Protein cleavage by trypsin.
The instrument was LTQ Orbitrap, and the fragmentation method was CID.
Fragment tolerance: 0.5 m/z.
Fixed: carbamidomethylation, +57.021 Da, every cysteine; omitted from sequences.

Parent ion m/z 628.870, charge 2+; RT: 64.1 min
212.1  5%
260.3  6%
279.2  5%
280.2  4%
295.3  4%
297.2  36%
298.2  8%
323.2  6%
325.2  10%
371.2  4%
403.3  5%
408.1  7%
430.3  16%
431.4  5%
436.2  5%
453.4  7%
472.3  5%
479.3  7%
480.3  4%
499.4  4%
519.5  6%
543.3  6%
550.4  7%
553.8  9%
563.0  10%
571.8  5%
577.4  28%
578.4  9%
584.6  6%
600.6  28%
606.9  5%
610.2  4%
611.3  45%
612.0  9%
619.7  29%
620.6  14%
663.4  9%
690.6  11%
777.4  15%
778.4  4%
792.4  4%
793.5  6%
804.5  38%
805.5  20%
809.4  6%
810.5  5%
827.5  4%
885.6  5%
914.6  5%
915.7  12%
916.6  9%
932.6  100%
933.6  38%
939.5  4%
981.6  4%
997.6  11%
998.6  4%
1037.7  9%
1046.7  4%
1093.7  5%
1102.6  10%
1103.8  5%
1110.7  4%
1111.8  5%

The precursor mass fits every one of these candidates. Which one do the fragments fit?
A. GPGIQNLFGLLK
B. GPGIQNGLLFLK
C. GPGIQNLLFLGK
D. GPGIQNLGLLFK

A, GPGIQNLFGLLK.

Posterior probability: 99%
Peak assignments: 932.6 (y8), 933.6 (y8+i), 804.5 (y7), 297.2 (a4), 619.7 (p-H2O^2), 577.4 (y5), 600.6 (y11^2), 805.5 (y7+i), 430.3 (y4), 690.6 (y6), 997.6 (b10), 325.2 (b4), 1102.6 (y10), 663.4 (b7-NH3), 578.4 (y5+i), 453.4 (b5), 260.3 (y2), 809.4 (b8-H2O), 1093.7 (b11-NH3), 212.1 (b3), 1103.8 (y10+i), 914.6 (y8-H2O), 431.4 (y4+i), 436.2 (b5-NH3), 998.6 (b10+i), 1110.7 (b11), 827.5 (b8)